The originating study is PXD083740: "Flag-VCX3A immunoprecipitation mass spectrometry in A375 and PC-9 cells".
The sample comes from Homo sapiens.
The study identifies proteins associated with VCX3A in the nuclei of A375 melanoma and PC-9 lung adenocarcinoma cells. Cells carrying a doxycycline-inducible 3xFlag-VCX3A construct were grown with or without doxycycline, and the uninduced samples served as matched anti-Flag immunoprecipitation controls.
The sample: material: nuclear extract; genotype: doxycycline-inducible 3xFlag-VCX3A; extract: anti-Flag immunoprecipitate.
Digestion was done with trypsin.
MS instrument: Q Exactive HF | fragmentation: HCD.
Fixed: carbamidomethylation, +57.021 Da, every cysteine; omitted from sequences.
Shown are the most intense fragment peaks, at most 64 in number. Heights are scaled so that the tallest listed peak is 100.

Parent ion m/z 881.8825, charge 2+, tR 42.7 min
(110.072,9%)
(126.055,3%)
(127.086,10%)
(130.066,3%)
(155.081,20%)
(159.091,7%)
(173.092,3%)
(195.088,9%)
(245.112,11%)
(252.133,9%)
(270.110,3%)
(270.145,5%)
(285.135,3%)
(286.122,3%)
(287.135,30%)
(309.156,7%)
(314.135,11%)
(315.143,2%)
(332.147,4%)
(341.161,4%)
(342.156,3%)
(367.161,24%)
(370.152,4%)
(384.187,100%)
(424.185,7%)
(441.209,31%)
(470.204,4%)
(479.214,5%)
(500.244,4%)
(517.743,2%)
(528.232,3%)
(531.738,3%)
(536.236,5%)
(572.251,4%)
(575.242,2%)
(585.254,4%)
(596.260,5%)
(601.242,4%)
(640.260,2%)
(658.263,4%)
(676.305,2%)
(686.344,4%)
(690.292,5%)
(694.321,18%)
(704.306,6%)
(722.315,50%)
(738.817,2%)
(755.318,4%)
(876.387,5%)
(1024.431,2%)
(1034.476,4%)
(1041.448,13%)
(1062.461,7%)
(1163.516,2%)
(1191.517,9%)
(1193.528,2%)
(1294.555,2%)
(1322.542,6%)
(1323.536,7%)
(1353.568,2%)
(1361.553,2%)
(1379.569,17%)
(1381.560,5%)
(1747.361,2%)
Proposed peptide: HGHFGWPGWEMGPPGN
Confidence: 0.99
Precursor error: +1.9 ppm
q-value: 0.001
Source protein: Sequestosome-1 (SQSTM1, Q13501)
Organism: Homo sapiens
Peptide ends: one end was not made by the enzyme
Order taken from the database: H1-G2, P7-G8, P14-N16
Matched peaks:
  384.187 y4
  722.315 b6
  441.209 y5
  287.135 y3
  367.161 y4-NH3
  155.081 PG internal
  694.321 a6
  1379.569 b12
  1041.448 y10
  314.135 b3-H2O
  127.086 PG-CO internal
  1191.517 b10
  252.133 GPP internal
  110.072 imm H
  195.088 b2
  159.091 imm W
  424.185 y5-NH3
  1062.461 b9
  1323.536 b11 isotope
  309.156 GPPG internal
  1322.542 b11
  704.306 b6-H2O
  536.236 b5
  596.260 b10^2
  876.387 b8
  479.214 b4
  690.292 b12^2
  658.263 PGWEMG internal
  470.204 PGWE internal
  332.147 b3
  572.251 y6
  341.161 GWP internal
  1034.476 a9
  601.242 PGWEM internal
  270.110 y3-NH3
  528.232 HFGW internal
  342.156 GHF internal
  285.135 HF internal
  286.122 MGP internal
  531.738 b9^2
  1294.555 a11
  738.817 b13^2
  1024.431 y10-NH3
  1163.516 a10
  1361.553 b12-H2O